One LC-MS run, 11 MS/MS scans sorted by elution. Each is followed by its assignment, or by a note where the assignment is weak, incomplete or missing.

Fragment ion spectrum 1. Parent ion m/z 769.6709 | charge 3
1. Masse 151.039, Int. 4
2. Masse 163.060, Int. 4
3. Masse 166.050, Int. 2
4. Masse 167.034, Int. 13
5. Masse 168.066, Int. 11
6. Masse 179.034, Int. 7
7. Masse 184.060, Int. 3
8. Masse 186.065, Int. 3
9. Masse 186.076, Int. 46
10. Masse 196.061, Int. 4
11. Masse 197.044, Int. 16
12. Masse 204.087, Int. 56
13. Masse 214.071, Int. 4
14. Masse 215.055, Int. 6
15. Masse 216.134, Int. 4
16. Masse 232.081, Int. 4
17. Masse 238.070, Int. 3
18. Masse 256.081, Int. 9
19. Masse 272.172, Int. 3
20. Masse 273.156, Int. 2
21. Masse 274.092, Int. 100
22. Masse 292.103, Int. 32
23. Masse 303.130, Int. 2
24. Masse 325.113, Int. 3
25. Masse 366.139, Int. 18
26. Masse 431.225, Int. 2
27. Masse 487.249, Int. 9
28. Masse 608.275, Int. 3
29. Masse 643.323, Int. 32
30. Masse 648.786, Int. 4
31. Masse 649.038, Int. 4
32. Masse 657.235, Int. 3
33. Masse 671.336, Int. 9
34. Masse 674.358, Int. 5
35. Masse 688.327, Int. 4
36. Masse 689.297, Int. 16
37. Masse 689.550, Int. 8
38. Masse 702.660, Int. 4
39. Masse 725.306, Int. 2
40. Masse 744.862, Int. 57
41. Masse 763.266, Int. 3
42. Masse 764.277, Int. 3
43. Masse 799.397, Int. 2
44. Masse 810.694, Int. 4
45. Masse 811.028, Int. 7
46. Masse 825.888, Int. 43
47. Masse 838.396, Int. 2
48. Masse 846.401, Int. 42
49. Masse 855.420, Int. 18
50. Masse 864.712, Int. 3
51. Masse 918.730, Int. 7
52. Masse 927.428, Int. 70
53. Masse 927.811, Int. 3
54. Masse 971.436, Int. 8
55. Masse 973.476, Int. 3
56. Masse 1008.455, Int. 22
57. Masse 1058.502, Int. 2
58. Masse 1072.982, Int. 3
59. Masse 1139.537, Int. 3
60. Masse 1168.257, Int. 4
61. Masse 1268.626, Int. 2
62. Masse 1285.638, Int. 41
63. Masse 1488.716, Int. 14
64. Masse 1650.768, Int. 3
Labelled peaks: 487.249 is y_4 | 671.336 is y_6 +PS | 855.420 is y_8 +PS | 303.130 is b_4 | 431.225 is b_5 +K | 799.397 is b_9 | 1139.537 is b_12 +PEN | 838.396 is y_8-NH3 | 1008.455 is b_11-NH3 | 168.066 is ox HexNAc-2H2O | 186.076 is ox HexNAc-H2O | 204.087 is ox HexNAc | 274.092 is ox NeuAc-H2O | 292.103 is ox NeuAc | 366.139 is ox HexHexNAc | 643.323 is Y0++ | 657.235 is ox HexHexNAcNeuAc | 744.862 is Y1++ | 1285.638 is Y0 | 1488.716 is Y1 | 216.134 is internal SK | 273.156 is internal GSK
Match: ASGSKPSPSPENK, carrying O-linked sugar of composition HexNAc2Hex2NeuAc1 (+1021.360 Da) at an undetermined site, probability 0.90
Neutral mass: 2305.991 Da

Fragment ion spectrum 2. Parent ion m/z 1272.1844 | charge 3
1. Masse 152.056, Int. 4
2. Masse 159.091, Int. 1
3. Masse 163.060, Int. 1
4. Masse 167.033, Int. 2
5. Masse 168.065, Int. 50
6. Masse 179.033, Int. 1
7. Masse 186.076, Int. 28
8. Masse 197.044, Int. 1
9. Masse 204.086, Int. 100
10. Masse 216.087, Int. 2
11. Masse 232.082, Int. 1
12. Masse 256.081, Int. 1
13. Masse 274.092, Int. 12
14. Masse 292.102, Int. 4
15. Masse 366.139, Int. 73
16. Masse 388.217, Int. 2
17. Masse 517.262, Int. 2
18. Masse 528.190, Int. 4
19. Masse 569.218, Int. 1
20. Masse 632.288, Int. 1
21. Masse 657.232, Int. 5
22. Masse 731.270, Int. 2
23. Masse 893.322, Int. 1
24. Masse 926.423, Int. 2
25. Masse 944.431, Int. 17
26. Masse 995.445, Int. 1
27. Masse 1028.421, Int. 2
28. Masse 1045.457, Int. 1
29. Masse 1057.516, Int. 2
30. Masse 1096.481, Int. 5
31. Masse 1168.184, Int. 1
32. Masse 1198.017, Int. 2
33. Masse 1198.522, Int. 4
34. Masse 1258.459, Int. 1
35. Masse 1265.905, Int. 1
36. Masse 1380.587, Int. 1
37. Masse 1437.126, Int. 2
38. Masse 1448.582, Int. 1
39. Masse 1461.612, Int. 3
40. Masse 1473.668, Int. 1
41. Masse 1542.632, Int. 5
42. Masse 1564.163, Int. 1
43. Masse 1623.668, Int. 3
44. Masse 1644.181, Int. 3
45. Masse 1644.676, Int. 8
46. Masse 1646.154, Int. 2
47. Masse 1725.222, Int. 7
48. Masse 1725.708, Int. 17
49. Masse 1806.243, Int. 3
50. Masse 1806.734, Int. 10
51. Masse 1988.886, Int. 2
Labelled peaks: 388.217 is y_4 | 517.262 is y_5 +E | 632.288 is y_6 +D | 944.431 is y_9 +PSQ | 1057.516 is y_10 +L | 1473.668 is y_14 | 1045.457 is b_9 | 926.423 is y_9-H2O | 1028.421 is b_9-NH3 | 168.065 is ox HexNAc-2H2O | 186.076 is ox HexNAc-H2O | 204.086 is ox HexNAc | 366.139 is ox HexHexNAc | 528.190 is ox Hex2HexNAc | 1096.481 is Y1++ | 1198.017 is Y2++ | 1988.886 is Y0 | 159.091 is imm. W | 1198.522 is Y2++ iso1
Match: WNNTGC[+57.0215]QALPSQDEGPSK, glycosylated (about 1826 Da of glycan, composition uncertain), probability 0.90
Neutral mass: 3813.531 Da

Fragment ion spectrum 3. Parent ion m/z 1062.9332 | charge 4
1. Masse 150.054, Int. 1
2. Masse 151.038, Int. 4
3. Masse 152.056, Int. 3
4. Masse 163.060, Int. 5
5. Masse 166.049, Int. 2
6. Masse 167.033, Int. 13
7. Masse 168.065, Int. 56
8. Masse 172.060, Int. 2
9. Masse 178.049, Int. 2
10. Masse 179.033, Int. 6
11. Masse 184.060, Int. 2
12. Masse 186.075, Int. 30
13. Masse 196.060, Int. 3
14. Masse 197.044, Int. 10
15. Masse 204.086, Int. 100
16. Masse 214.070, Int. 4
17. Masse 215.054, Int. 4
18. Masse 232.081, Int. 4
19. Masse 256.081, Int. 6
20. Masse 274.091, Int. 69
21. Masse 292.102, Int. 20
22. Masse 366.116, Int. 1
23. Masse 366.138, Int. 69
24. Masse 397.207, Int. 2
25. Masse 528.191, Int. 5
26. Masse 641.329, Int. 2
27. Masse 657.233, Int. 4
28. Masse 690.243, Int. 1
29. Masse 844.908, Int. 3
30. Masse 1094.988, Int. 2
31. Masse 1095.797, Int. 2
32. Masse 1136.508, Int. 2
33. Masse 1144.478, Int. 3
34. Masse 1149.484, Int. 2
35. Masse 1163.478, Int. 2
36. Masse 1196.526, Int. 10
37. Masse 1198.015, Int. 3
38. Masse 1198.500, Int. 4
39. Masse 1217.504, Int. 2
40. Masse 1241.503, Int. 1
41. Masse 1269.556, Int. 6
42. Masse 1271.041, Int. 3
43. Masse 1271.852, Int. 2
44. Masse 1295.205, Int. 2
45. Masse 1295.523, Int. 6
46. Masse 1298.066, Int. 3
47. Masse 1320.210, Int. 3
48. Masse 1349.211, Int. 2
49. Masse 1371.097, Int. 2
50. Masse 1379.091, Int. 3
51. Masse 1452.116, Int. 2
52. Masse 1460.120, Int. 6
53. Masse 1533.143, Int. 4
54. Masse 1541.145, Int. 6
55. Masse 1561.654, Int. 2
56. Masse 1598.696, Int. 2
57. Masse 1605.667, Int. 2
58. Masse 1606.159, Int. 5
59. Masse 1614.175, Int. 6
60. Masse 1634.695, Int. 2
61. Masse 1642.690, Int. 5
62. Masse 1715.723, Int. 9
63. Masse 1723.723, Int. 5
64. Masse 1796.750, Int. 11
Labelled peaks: -
Match: no peptide assigned
Neutral mass: 4247.704 Da

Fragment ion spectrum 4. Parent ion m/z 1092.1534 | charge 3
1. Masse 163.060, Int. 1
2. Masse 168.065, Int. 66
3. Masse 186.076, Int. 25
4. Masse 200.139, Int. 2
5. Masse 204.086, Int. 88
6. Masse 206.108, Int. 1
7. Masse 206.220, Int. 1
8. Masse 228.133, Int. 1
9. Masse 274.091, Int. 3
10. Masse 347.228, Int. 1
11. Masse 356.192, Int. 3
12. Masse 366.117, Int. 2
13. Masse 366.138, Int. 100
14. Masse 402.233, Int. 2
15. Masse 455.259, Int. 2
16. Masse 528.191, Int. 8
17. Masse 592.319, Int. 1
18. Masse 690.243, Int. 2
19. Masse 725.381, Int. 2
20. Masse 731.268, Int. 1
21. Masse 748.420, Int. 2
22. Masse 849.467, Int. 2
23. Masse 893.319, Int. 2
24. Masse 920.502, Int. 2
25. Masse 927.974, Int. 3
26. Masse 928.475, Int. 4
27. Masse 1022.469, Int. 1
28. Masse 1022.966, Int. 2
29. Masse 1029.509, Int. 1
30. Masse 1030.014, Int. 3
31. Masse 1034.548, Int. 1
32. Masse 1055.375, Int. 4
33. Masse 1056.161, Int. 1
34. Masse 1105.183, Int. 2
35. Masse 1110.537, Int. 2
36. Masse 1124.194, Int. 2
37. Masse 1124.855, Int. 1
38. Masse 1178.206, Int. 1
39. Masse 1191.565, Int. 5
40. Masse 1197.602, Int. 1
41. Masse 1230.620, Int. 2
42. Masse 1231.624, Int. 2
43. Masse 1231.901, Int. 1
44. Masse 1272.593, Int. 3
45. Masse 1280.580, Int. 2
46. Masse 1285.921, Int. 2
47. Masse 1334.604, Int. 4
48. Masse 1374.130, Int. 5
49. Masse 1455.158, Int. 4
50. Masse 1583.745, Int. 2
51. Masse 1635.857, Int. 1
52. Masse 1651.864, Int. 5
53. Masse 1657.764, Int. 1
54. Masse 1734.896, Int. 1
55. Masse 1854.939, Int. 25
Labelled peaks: 347.228 is y_3 +TVK | 748.420 is y_7 | 849.467 is y_8 +T | 920.502 is y_9 +A | 1034.548 is y_10 +N | 1197.602 is y_11 +Y | 228.133 is b_2 +NL | 356.192 is b_3 +Q | 455.259 is b_4 +V | 200.139 is a_2 | 168.065 is ox HexNAc-2H2O | 186.076 is ox HexNAc-H2O | 204.086 is ox HexNAc | 366.138 is ox HexHexNAc | 528.191 is ox Hex2HexNAc | 927.974 is Y1++ | 1029.509 is Y2++ | 1110.537 is Y3++ | 1191.565 is Y4++ | 1272.593 is Y5++ | 1651.864 is Y0 | 1854.939 is Y1 | 928.475 is Y1++ iso1 | 1030.014 is Y2++ iso1
Match: NLQVYN[+1622.5816]ATSNSLTVK, probability 0.90
Mass error: -0.3 ppm
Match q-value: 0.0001
Neutral mass: 3273.438 Da

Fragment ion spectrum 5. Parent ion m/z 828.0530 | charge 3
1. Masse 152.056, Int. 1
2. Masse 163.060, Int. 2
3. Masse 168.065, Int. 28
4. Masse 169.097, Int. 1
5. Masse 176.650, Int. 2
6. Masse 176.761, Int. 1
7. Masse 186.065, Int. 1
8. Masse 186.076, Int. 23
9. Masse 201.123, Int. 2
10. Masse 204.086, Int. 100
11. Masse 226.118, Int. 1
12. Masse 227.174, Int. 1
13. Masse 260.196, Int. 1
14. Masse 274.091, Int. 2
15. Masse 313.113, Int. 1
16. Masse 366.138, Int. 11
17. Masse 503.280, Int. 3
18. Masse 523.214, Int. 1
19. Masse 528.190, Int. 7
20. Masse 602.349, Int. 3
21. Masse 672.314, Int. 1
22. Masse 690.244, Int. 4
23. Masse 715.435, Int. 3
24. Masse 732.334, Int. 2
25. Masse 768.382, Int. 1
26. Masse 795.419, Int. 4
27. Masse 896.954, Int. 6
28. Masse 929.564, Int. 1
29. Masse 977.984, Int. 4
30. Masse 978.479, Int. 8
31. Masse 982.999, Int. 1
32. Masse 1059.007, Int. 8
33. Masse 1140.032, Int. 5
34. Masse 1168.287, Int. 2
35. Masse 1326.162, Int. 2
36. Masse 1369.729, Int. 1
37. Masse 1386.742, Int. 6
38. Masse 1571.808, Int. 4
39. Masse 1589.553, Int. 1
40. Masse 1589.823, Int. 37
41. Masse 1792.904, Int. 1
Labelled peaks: 260.196 is y_2 +LK | 503.280 is y_4 +NE | 602.349 is y_5 +V | 715.435 is y_6 +L | 929.564 is y_8 +TL | 672.314 is b_6 | 768.382 is b_7-NH3 | 201.123 is a_2 | 168.065 is ox HexNAc-2H2O | 186.076 is ox HexNAc-H2O | 204.086 is ox HexNAc | 366.138 is ox HexHexNAc | 528.190 is ox Hex2HexNAc | 795.419 is Y1++ | 896.954 is Y2++ | 977.984 is Y3++ | 1059.007 is Y4++ | 1140.032 is Y5++ | 1386.742 is Y0 | 1589.823 is Y1 | 1792.904 is Y2 | 227.174 is internal LL | 978.479 is Y3++ iso1
Match: EVN[+1095.3966]DTLLVNELK, probability 0.90
Mass error: +0.1 ppm
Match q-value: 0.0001
Neutral mass: 2481.137 Da

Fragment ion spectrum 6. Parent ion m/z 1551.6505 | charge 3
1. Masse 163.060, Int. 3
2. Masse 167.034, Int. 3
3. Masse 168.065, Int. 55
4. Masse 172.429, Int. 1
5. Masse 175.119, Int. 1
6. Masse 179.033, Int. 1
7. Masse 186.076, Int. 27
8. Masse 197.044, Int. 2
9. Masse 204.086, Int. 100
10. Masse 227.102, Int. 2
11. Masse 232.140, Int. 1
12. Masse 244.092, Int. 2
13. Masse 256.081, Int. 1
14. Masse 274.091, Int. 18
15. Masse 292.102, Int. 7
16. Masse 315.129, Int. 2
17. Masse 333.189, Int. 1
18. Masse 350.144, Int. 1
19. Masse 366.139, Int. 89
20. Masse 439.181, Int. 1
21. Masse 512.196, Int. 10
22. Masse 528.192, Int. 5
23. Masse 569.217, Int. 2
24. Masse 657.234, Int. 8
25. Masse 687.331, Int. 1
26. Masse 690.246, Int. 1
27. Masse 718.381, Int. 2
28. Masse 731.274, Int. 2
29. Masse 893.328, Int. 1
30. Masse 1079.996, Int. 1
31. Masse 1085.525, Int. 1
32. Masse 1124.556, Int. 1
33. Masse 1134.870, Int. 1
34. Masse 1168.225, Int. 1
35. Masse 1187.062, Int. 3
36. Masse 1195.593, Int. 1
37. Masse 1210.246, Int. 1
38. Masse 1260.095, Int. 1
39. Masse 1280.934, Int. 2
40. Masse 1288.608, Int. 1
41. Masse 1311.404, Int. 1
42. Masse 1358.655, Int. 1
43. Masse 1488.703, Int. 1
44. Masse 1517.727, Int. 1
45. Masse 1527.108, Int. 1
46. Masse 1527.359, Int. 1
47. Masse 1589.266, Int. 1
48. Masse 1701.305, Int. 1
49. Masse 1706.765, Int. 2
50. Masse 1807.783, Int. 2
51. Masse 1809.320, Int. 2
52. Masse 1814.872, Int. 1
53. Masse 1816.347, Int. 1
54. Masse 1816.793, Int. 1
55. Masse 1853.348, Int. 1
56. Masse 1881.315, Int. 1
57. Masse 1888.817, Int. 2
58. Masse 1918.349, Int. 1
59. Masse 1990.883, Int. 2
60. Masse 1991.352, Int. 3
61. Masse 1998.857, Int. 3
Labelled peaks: 175.119 is y_1 +R | 232.140 is y_2 +G | 333.189 is y_3 +T | 718.381 is y_7 | 1124.556 is y_10 +C[+57.0215]FV | 1195.593 is y_11 +A | 1358.655 is y_12 +Y | 168.065 is ox HexNAc-2H2O | 186.076 is ox HexNAc-H2O | 204.086 is ox HexNAc | 366.139 is ox HexHexNAc | 512.196 is ox HexHexNAcFuc | 528.192 is ox Hex2HexNAc | 1085.525 is Y0++ | 1187.062 is Y1++ | 1260.095 is Y1+Fuc++ | 1288.608 is Y2++
Match: ITPNNNGTYAC[+57.0215]FVSNLATGR plus an N-glycan near 2483 Da; its composition is open, probability 0.90
Neutral mass: 4651.930 Da

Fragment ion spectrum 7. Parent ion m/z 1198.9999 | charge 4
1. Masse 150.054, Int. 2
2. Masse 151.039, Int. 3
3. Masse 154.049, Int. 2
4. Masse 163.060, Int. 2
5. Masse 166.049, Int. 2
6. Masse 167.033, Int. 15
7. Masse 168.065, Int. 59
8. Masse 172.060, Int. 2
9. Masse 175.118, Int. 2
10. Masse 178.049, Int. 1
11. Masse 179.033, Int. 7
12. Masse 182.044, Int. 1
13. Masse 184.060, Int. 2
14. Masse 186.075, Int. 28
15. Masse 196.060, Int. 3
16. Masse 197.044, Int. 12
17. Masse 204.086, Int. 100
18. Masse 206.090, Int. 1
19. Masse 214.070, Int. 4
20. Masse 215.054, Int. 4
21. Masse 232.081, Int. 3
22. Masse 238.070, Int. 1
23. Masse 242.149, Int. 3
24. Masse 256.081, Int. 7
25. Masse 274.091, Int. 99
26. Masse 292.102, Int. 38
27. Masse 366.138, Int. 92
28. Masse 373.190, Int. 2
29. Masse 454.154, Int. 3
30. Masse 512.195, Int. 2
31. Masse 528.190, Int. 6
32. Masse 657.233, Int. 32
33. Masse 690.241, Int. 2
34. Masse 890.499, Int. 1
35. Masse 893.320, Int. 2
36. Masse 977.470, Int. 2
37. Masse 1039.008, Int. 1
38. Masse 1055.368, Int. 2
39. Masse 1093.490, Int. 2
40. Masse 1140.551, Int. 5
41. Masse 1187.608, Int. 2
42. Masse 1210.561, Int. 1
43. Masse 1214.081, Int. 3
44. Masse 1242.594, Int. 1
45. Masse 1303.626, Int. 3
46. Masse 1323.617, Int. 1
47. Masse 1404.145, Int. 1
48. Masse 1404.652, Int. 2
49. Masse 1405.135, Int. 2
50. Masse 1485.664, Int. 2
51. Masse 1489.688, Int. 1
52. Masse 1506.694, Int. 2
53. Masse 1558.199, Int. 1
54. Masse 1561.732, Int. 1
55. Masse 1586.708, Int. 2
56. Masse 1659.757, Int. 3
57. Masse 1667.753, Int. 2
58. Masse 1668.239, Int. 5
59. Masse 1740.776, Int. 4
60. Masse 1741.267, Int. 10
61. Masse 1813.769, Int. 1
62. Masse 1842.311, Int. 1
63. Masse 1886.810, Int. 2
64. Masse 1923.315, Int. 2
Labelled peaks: 175.118 is y_1 +R | 242.149 is b_2 +IQ | 373.190 is b_3 +M | 977.470 is b_9 | 1187.608 is b_11 +PL | 168.065 is ox HexNAc-2H2O | 186.075 is ox HexNAc-H2O | 204.086 is ox HexNAc | 274.091 is ox NeuAc-H2O | 292.102 is ox NeuAc | 366.138 is ox HexHexNAc | 512.195 is ox HexHexNAcFuc | 528.190 is ox Hex2HexNAc | 657.233 is ox HexHexNAcNeuAc | 1039.008 is Y0++ | 1140.551 is Y1++ | 1404.145 is Y4++ | 1404.652 is Y4++ iso1
Match: IQMLSFAGEPLPQN[+2715.9626]SSMAR, probability 0.90
Mass error: -1.1 ppm
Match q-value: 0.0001
Neutral mass: 4791.970 Da

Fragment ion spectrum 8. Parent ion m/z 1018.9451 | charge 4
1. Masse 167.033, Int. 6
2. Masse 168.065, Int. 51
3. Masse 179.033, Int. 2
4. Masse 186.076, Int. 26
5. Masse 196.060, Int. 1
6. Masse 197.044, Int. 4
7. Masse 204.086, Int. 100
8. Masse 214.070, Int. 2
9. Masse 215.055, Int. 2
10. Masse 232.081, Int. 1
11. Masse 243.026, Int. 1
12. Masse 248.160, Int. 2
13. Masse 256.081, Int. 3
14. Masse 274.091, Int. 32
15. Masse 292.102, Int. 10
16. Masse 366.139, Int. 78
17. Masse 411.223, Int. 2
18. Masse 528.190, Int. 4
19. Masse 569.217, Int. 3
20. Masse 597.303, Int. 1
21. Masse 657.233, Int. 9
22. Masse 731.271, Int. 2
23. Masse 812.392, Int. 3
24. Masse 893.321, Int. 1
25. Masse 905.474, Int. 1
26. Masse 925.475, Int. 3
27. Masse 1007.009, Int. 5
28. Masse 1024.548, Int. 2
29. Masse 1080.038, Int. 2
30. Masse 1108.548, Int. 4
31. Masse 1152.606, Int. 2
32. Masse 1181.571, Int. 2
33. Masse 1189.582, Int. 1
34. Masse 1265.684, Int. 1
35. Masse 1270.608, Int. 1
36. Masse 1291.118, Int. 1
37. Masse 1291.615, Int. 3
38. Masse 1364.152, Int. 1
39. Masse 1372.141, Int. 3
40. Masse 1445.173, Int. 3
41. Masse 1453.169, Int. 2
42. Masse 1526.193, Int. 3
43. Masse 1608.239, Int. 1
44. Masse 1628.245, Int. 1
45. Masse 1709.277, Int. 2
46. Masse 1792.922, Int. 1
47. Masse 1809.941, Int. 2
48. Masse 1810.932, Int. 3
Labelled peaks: 248.160 is y_2 +TK | 411.223 is y_3 +Y | 597.303 is y_4 +W | 812.392 is y_6 +NT | 925.475 is y_7 +L | 1024.548 is y_8 +V | 1152.606 is y_9 +Q | 1265.684 is y_10 +L | 168.065 is ox HexNAc-2H2O | 186.076 is ox HexNAc-H2O | 204.086 is ox HexNAc | 274.091 is ox NeuAc-H2O | 292.102 is ox NeuAc | 366.139 is ox HexHexNAc | 528.190 is ox Hex2HexNAc | 657.233 is ox HexHexNAcNeuAc | 905.474 is Y0++ | 1007.009 is Y1++ | 1080.038 is Y1+Fuc++ | 1108.548 is Y2++ | 1181.571 is Y2+Fuc++ | 1189.582 is Y3++ | 1270.608 is Y4++ | 1809.941 is Y0 | 1810.932 is Y0 iso1
Match: LN[+2262.8143]DTTLQVLNTWYTK, probability 0.90
Mass error: +1.5 ppm
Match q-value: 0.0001
Neutral mass: 4071.751 Da

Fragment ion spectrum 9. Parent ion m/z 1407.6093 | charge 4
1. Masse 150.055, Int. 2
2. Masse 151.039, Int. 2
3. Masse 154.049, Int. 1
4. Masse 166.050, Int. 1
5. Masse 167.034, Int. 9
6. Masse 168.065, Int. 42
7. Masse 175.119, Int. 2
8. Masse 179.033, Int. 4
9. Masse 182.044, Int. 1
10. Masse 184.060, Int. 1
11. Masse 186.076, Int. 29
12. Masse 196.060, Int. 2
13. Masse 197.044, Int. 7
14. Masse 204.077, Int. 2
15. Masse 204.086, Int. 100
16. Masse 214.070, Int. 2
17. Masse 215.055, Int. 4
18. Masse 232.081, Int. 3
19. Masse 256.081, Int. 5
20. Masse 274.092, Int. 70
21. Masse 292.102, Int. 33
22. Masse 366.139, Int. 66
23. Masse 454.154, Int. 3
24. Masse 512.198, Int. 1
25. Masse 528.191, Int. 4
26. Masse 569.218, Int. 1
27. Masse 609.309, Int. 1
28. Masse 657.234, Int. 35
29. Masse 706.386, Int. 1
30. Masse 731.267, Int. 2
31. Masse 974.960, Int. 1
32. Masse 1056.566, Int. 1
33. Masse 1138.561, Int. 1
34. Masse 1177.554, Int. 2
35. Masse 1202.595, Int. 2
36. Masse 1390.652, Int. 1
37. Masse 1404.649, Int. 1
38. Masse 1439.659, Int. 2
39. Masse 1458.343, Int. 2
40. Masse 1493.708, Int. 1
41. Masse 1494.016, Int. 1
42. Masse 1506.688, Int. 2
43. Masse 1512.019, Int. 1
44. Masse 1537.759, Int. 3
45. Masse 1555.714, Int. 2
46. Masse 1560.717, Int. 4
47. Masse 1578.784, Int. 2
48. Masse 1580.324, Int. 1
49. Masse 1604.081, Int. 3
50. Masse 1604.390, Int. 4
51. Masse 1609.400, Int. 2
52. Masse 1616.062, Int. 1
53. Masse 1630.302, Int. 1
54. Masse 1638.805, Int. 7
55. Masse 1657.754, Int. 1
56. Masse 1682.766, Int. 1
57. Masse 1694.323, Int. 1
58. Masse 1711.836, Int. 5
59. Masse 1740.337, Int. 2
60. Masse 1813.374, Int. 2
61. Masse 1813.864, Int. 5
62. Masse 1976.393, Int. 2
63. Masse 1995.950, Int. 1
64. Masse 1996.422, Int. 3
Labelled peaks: -
Match: no confident match
Neutral mass: 5626.408 Da

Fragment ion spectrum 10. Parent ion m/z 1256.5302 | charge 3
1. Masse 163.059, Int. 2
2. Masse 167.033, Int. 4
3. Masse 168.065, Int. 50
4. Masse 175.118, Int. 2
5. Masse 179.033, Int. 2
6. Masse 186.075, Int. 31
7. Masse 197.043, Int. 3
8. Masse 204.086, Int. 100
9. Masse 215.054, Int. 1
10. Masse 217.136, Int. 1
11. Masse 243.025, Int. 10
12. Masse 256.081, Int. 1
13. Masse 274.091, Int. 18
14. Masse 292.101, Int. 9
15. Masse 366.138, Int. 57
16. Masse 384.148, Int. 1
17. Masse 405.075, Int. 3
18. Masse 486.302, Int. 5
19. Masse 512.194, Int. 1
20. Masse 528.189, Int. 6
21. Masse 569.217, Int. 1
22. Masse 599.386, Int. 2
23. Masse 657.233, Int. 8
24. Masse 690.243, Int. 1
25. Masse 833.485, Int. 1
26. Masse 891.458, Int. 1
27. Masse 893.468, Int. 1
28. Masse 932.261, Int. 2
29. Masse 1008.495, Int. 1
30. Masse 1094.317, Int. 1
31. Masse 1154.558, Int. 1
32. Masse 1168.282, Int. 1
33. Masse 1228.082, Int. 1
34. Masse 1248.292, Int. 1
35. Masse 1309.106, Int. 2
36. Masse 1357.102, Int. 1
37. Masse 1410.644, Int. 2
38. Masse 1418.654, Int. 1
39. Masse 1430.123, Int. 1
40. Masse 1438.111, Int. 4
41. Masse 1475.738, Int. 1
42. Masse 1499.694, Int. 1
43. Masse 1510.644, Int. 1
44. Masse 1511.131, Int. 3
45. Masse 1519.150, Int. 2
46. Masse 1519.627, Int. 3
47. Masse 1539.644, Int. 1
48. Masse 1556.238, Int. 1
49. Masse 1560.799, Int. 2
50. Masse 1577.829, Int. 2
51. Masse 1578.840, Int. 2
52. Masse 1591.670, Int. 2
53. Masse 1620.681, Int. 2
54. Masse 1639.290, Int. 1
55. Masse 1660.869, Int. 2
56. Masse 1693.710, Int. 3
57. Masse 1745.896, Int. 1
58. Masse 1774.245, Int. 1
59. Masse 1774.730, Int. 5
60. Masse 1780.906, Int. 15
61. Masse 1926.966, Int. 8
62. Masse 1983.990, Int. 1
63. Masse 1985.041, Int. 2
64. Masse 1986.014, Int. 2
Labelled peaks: 175.118 is y_1 +R | 486.302 is y_4 +PTL | 599.386 is y_5 +L | 833.485 is y_7 +SF | 217.136 is a_2 | 168.065 is ox HexNAc-2H2O | 186.075 is ox HexNAc-H2O | 204.086 is ox HexNAc | 366.138 is ox HexHexNAc | 528.189 is ox Hex2HexNAc | 1154.558 is Y4++ | 1577.829 is Y0 | 1780.906 is Y1 | 1983.990 is Y2 | 1578.840 is Y0 iso1
Match: MIENGSLSFLPTLR carrying about 2189 Da of N-glycan of unsettled composition, taking the precursor as the M+1 isotope peak, probability 0.90
Neutral mass: 3766.569 Da

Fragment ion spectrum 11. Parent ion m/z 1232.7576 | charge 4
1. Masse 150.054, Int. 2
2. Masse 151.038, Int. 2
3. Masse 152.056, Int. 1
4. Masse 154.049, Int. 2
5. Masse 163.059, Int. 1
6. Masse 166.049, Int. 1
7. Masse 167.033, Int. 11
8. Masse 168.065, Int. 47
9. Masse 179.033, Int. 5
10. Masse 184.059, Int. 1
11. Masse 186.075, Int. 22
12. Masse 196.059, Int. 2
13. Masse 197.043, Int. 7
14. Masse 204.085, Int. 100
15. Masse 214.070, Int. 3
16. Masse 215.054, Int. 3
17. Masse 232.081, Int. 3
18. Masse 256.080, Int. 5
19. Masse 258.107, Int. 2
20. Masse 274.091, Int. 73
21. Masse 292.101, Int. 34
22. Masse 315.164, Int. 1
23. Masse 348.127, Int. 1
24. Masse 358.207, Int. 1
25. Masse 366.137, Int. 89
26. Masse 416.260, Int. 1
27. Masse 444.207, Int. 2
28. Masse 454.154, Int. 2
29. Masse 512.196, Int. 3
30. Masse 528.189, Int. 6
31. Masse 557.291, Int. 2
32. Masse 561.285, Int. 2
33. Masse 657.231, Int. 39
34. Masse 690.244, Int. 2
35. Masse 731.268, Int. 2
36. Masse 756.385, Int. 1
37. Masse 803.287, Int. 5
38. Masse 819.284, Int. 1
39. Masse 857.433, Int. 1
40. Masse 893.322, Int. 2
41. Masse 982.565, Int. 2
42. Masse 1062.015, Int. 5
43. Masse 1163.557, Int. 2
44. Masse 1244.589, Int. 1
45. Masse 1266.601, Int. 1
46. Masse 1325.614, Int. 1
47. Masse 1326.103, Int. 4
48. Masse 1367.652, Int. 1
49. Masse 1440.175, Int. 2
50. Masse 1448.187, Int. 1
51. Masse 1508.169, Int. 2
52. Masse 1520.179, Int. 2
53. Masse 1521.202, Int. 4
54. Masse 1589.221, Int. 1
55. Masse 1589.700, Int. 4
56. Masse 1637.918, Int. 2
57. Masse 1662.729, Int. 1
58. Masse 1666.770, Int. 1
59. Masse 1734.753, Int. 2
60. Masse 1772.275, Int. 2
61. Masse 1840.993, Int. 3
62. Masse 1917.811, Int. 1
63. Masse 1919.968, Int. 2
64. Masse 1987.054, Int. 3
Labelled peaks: 358.207 is y_3 +PNK | 315.164 is b_3 +SVQ | 444.207 is b_4 +E | 557.291 is b_5 +I | 756.385 is b_7 +QA | 857.433 is b_8 +T | 168.065 is ox HexNAc-2H2O | 186.075 is ox HexNAc-H2O | 204.085 is ox HexNAc | 274.091 is ox NeuAc-H2O | 292.101 is ox NeuAc | 366.137 is ox HexHexNAc | 512.196 is ox HexHexNAcFuc | 528.189 is ox Hex2HexNAc | 657.231 is ox HexHexNAcNeuAc | 1062.015 is Y1++ | 1163.557 is Y2++ | 1244.589 is Y3++ | 1325.614 is Y4++ | 258.107 is internal QE
Match: SVQEIQATFFYFTPN[+3007.0580]K selected as M+1, probability 0.90
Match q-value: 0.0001
Neutral mass: 4927.001 Da (M+1 peak)

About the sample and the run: Protein digestion was performed with trypsin. Peptide fragmentation: HCD.